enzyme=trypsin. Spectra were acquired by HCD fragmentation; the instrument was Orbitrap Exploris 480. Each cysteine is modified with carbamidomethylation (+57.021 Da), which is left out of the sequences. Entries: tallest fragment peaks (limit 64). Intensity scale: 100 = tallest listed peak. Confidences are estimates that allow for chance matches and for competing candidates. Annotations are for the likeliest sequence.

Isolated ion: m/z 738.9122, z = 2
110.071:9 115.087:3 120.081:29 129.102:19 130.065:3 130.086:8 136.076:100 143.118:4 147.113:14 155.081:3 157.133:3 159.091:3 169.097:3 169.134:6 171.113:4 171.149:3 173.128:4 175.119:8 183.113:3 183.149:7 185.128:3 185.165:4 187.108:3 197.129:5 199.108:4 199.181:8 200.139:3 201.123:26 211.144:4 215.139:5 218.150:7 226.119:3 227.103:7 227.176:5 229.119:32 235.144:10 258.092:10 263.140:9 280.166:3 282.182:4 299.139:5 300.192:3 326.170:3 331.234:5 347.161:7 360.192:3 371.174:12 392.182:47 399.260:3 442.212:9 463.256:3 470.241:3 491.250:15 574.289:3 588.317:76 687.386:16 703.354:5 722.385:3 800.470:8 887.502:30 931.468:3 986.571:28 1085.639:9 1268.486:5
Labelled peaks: 129.102 (y1-H2O); 130.086 (y1-NH3); 136.076 (immonium Y); 147.113 (y1); 157.133 (IA-CO internal); 169.097 (VS-H2O internal); 169.134 (VP-CO internal); 185.128 (IA internal); 187.108 (VS internal); 197.129 (VP internal); 200.139 (y2-H2O); 201.123 (a2); 218.150 (y2); 229.119 (b2); 235.144 (YV-CO internal); 258.092 (PC internal); 263.140 (YV internal); 282.182 (VSI-H2O internal); 300.192 (VSI internal); 331.234 (y3); 371.174 (PCI internal); 392.182 (b3); 399.260 (VVSI internal); 442.212 (PCIA internal); 463.256 (a4); 470.241 (IVPC internal); 491.250 (b4); 588.317 (y5); 687.386 (y6); 800.470 (y7); 887.502 (y8); 1085.639 (y10)
Rank 1: DLYVVSIVPCIAK
Confidence in the match: confident, 99%
PTMs: only the fixed ones
Calculated mass: 1475.8058 Da
Bonds covered: 10 of 12
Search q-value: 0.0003
Measured neutral mass: 1475.810 Da